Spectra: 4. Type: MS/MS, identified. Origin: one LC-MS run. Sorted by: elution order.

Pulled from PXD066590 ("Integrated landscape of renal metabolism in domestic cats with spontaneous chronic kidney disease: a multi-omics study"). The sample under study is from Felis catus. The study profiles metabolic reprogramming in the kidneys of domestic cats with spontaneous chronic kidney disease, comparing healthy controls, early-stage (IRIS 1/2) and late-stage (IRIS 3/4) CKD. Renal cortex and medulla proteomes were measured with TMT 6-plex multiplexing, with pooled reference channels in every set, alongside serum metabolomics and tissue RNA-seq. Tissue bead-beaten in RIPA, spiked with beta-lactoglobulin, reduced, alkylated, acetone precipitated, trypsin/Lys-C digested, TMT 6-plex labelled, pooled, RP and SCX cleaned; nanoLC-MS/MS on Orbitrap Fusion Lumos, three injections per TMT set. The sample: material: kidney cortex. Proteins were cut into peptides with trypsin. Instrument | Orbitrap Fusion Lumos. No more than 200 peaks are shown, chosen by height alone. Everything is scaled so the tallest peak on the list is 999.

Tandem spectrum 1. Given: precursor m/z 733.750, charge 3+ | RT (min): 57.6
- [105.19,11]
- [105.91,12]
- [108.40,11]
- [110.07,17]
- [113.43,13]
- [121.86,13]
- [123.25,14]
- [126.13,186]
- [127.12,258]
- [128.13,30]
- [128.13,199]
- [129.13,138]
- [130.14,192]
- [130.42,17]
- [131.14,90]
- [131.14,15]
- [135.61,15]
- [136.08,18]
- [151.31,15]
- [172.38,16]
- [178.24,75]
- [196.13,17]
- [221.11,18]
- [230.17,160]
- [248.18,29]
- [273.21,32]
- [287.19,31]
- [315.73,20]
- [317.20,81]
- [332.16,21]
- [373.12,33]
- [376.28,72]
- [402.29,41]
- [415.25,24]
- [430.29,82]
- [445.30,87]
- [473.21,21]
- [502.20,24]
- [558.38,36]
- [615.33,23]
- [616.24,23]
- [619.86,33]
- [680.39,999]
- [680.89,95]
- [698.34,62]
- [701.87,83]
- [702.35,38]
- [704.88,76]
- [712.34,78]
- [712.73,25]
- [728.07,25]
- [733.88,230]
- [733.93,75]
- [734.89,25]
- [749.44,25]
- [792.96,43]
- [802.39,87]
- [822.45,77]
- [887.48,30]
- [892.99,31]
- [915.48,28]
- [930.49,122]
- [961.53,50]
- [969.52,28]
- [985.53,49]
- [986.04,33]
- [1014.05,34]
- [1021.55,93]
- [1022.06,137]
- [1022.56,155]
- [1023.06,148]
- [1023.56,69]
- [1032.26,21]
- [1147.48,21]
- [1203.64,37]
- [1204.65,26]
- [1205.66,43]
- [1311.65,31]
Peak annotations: y1 at 376.28; y6 at 961.53; y11^2+ at 749.44; y12^2+ at 792.96; y14^2+ at 892.99; b1 at 287.19; b2 at 415.25; b4 at 615.33; b5 at 702.35; b8 at 969.52; b10^2+ at 619.86; parent-NH3^3+ at 728.07; whole tag at 230.17; tag reporter at 126.13; tag reporter at 127.12; tag reporter at 128.13; tag reporter at 128.13; tag reporter at 129.13; tag reporter at 130.14; tag reporter at 131.14; tag reporter at 131.14
Leading candidate: [+229.1629]-GQAESPLGIRPQQMTK[+229.1629]
Probability: 0.90
Bonds covered: 7 of 15; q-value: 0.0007

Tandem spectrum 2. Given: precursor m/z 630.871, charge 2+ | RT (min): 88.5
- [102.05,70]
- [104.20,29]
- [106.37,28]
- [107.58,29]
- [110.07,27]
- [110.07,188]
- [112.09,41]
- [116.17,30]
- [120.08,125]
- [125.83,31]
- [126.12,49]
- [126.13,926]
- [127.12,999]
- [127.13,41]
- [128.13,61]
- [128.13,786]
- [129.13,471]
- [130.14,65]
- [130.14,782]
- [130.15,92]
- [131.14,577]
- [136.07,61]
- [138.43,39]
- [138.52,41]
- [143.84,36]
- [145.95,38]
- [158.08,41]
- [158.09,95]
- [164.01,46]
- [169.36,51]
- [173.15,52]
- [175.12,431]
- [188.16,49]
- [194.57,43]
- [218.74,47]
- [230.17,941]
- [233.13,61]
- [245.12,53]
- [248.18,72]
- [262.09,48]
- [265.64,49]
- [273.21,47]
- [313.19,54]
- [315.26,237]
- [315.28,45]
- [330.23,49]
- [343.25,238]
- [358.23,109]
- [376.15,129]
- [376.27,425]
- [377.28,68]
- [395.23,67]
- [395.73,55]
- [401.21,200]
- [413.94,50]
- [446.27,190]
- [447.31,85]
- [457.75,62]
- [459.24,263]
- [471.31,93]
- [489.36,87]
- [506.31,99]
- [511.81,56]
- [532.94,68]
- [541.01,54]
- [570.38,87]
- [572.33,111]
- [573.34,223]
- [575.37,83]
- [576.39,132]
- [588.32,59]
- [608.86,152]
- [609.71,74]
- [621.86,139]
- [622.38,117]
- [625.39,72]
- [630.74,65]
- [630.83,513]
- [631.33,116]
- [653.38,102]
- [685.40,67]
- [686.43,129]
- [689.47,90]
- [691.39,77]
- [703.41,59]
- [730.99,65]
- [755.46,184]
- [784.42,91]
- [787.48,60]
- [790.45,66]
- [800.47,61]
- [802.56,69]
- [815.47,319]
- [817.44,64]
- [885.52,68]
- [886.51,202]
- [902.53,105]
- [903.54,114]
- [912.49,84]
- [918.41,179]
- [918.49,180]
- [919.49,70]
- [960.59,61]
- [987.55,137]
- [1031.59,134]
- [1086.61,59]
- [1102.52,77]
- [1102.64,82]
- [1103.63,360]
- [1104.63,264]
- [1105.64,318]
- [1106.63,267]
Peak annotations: y1 at 175.12; y4 at 446.27; y7 at 817.44; y8 at 918.49; b1 at 343.25; b3 at 573.34; b4 at 686.43; b5 at 815.47; b6 at 886.51; b7 at 987.55; b8 at 1086.61; y1-NH3 at 158.09; a1 at 315.26; parent-H2O^2+ at 621.86; immonium E at 102.05; immonium R-NH3 at 112.09; whole tag at 230.17; tag reporter at 126.12; tag reporter at 126.13; tag reporter at 127.12; tag reporter at 127.13; tag reporter at 128.13; tag reporter at 128.13; tag reporter at 129.13; tag reporter at 130.14; tag reporter at 130.14; tag reporter at 130.15; tag reporter at 131.14; y8 iso1 at 919.49
Leading candidate: [+229.1629]-LTELEATVR
Probability: 0.99
Bonds covered: 8 of 8; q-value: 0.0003

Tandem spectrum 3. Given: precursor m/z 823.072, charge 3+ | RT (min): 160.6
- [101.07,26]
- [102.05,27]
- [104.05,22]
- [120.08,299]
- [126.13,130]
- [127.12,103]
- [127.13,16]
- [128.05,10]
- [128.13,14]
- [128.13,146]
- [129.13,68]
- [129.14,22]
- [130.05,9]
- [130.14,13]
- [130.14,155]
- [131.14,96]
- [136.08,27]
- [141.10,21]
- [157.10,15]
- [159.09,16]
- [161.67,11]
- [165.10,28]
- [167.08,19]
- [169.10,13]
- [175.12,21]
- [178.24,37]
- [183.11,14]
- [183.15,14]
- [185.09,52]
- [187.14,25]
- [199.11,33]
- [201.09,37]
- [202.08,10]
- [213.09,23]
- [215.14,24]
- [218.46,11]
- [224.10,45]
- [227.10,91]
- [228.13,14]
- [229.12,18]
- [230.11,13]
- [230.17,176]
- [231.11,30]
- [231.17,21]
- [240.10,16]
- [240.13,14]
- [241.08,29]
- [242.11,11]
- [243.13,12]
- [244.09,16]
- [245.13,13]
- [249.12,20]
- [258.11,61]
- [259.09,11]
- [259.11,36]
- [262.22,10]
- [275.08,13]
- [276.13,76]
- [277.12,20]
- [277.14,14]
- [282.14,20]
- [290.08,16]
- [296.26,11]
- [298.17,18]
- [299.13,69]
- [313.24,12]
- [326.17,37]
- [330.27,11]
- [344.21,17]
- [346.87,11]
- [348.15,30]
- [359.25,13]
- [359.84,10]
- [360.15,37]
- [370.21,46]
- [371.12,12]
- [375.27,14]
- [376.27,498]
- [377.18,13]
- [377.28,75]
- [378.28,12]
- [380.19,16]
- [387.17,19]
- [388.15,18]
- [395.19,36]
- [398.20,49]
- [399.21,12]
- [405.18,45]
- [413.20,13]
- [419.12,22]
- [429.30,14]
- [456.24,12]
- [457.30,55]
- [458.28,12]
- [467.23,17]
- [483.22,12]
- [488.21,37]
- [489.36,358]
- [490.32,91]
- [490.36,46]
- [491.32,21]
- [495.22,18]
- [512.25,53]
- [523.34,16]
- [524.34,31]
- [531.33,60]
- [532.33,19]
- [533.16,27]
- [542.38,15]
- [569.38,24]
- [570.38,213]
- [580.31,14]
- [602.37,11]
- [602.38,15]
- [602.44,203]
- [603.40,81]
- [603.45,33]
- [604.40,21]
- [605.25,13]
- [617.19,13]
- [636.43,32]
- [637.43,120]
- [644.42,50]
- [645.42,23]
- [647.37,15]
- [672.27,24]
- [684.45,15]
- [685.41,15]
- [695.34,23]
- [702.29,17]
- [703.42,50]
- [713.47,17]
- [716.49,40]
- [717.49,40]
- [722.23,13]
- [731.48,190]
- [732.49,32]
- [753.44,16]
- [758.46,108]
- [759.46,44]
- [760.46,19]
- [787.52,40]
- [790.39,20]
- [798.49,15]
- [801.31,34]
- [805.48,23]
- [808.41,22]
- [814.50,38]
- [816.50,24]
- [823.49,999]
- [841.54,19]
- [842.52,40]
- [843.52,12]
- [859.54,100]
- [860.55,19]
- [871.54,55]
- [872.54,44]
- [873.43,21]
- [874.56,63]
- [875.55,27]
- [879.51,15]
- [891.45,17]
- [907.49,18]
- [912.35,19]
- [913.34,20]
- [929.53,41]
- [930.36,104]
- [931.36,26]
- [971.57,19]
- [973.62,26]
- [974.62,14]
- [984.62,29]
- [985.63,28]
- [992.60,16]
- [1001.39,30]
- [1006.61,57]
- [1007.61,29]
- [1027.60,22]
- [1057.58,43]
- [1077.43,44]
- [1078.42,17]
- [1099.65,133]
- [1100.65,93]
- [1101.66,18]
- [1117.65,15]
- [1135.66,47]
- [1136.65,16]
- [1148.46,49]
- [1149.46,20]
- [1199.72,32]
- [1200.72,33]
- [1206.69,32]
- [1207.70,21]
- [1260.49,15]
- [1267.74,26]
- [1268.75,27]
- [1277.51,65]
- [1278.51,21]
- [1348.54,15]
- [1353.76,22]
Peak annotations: y1 at 376.27; y2 at 489.36; y3 at 602.44; y4 at 731.48; y5 at 859.54; y6 at 1006.61; y7 at 1135.66; y8 at 1206.69; y9 at 1353.76; b2 at 185.09; b3 at 282.14; b6 at 483.22; y1-NH3 at 359.25; y4-H2O at 713.47; y5-H2O at 841.54; y5-NH3 at 842.52; y7-H2O at 1117.65; b2-H2O at 167.08; a2 at 157.10; SGG internal at 202.08; PSG-H2O internal at 224.10; PSG internal at 242.11; PSGG internal at 299.13; EFA internal at 348.15; EFQ-H2O internal at 387.17; PSGGV internal at 398.20; EFQ internal at 405.18; C[+57.0215]EE internal at 419.12; FAEF internal at 495.22; PSGGVN internal at 512.25; NC[+57.0215]EE internal at 533.16; immonium Q at 101.07; immonium E at 102.05; immonium F at 120.08; whole tag at 230.17; tag reporter at 126.13; tag reporter at 127.12; tag reporter at 127.13; tag reporter at 128.13; tag reporter at 128.13; tag reporter at 129.13; tag reporter at 129.14; tag reporter at 130.14; tag reporter at 130.14; tag reporter at 131.14; whole tag iso1 at 231.17; y1 iso1 at 377.28; y1 iso2 at 378.28; PSGGV internal iso1 at 399.21; y2 iso1 at 490.36; y3 iso1 at 603.45; y4 iso1 at 732.49; y5-NH3 iso1 at 843.52; y5 iso1 at 860.55; y6 iso1 at 1007.61; y8 iso1 at 1207.70
Leading candidate: [+42.0106]-AAPSGGVNC[+57.0215]EEFAEFQELLK[+229.1629]
Probability: 0.99
Bonds covered: 12 of 19; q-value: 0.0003

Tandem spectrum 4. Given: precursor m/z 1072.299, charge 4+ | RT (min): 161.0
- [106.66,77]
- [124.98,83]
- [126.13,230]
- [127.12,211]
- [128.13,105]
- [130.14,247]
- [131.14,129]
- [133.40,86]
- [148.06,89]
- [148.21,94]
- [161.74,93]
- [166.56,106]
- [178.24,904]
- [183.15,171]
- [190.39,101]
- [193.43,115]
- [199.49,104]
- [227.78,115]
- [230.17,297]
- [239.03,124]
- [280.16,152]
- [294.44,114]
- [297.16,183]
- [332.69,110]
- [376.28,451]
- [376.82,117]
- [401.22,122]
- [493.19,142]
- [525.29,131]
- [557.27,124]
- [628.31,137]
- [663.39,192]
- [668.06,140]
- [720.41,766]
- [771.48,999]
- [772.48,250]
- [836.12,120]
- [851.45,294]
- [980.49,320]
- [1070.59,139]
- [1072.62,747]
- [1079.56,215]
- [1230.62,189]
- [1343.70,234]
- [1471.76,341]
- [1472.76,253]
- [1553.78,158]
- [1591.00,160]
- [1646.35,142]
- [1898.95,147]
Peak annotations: y1 at 376.28; y4 at 663.39; y5 at 720.41; y6 at 851.45; y7 at 980.49; y8 at 1079.56; b5 at 771.48; b8 at 1070.59; b9 at 1230.62; b10 at 1343.70; b11 at 1471.76; PAQ internal at 297.16; PLSMQ internal at 557.27; whole tag at 230.17; tag reporter at 126.13; tag reporter at 127.12; tag reporter at 128.13; tag reporter at 130.14; tag reporter at 131.14; b5 iso1 at 772.48; b11 iso1 at 1472.76
Leading candidate: [+229.1629]-IISLDPSDC[+57.0215]LQPLSMQALPAQPESLC[+57.0215]IVEMGGTEK[+229.1629]
Probability: 0.90
Bonds covered: 11 of 34; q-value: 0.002